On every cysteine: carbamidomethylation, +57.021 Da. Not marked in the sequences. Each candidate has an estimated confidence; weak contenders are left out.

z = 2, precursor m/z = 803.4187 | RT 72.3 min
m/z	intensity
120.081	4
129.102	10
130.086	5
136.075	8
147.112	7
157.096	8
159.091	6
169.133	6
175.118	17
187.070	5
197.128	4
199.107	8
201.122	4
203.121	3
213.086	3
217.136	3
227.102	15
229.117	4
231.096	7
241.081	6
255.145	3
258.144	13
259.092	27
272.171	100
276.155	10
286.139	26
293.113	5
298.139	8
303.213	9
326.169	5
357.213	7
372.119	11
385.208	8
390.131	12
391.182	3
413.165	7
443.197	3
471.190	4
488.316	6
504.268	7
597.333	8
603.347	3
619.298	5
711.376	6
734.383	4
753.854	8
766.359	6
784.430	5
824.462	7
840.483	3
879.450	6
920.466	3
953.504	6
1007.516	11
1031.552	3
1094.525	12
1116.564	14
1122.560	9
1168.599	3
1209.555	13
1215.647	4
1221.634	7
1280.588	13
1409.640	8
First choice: VGEVVDKLFDLDEK, probability 99%
Molecular formula: C72H116N16O25 | Mass error: -4.3 ppm | Share of listed intensity explained: 25% | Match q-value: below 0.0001 | From protein: Protein SAAL1 (Saal1, Q9D2C2) | Residues: 203-216 | Species: Mus musculus | Precursor neutral mass: 1604.823 Da
Matched peaks:
imm F	120.081
a2	129.102
y1-NH3	130.086
y1	147.112
b2	157.096
a3	258.144
y2	276.155
b3	286.139
a4	357.213
b4	385.208
y3	391.182
y4	504.268
y5	619.298
y6	766.359
b8	840.483
y7	879.450
y9	1122.560
b11	1215.647
y10	1221.634

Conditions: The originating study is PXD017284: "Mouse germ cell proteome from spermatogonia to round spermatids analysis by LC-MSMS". Taxonomy: Mus musculus. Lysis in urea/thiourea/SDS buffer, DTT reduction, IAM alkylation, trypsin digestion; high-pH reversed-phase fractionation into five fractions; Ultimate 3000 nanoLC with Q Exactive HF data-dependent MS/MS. Sample details: material: male germ cells; time: round spermatids; fraction: fraction 1. The sample was digested using trypsin. Acquisition details: instrument Q Exactive HF, fragmentation HCD.